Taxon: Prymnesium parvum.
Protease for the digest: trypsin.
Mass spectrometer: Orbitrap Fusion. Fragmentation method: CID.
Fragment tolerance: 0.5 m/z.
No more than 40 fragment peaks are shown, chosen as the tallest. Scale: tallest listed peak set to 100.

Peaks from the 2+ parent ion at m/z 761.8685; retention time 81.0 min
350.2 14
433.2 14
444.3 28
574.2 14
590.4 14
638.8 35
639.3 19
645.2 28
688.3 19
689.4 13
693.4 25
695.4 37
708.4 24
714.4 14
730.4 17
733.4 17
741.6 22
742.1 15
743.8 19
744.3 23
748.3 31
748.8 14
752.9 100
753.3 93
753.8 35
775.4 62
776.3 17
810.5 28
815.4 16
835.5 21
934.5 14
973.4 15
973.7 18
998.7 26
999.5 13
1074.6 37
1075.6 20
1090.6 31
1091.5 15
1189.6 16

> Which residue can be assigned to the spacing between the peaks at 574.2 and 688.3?
They sit 114.1 apart, and that matches asparagine (N) (residue mass 114.0).

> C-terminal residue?
K = lysine.

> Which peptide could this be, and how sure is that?
- GFEVSDLSNNELAK (confident, 99%)

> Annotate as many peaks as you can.
433.2 [b4], 574.2 [y5], 688.3 [y6], 730.4 [b7-H2O], 733.4 [y13++], 748.3 [b7], 752.9 [prec-H2O++], 775.4 [y7], 776.3 [y7 iso1], 835.5 [b8], 1090.6 [y10], 1091.5 [y10 iso1], 1189.6 [y11]

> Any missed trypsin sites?
Zero.

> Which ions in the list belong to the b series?
b4, b7 and b8.